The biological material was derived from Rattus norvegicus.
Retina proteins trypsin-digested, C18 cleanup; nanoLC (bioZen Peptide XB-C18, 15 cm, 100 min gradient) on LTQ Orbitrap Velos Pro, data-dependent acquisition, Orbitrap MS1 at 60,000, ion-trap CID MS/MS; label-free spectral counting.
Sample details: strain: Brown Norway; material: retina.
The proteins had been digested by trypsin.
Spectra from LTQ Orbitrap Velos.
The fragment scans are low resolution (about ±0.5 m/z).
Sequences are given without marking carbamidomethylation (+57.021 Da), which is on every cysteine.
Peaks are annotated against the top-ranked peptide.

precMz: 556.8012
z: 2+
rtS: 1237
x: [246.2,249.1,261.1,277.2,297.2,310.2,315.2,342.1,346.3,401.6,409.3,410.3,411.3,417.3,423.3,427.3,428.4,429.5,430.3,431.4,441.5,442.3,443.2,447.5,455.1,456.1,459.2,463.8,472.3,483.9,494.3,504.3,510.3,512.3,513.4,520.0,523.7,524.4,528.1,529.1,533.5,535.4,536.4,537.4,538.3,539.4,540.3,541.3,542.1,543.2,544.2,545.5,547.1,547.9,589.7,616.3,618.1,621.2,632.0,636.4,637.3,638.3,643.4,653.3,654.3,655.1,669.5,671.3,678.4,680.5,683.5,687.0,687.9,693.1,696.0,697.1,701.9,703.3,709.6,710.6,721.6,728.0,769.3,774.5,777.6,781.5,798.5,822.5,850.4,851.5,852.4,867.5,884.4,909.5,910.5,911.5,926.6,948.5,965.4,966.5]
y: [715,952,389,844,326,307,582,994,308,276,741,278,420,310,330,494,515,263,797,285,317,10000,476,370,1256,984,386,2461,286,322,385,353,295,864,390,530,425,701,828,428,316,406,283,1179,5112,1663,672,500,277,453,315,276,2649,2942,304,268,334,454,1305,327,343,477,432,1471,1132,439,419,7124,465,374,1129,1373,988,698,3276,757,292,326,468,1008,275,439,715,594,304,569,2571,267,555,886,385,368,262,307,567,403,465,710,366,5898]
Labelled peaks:
246.2  y2 +VK
442.3  y4 +PV
683.5  y6 +QI
342.1  y6++
798.5  y7 +D
926.6  y8 +Q
463.8  y8++
315.2  b3 +DAQ
671.3  b6 +DQI
867.5  b8 +PV
966.5  b9 +V
537.4  y5-H2O
781.5  y7-NH3
909.5  y8-NH3
653.3  b6-H2O
850.4  b8-NH3
948.5  b9-H2O
547.9  precursor-H2O++
443.2  y4 iso1
Peptide call: DAQDQIPVVK
Match confidence: very high
Could also be: none close
Mods: none
Molecular formula: C48H81N13O17
Error: +0.5 ppm
Explained intensity: 44%
Protein's organism: Rattus norvegicus
Order not shown by the fragments: D1-A2, Q5-I6, P7-V8